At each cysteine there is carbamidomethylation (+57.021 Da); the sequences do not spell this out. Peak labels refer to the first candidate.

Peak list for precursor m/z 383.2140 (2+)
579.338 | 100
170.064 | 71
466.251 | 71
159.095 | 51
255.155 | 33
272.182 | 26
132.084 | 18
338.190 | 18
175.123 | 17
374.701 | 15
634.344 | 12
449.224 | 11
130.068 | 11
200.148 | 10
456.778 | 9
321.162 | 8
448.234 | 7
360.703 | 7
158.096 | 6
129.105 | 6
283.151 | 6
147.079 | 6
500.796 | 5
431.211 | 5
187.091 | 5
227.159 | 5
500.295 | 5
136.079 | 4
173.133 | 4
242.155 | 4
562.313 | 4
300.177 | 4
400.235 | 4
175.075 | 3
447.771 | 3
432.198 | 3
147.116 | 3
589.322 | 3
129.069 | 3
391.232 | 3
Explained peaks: 374.701 parent-17^2+
Top hit: EGIKYR - uncertain
Neutral mass: 764.413 Da

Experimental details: The sample under study is from Homo sapiens. The proteins were cleaved with trypsin. Ion dissociation was performed by HCD.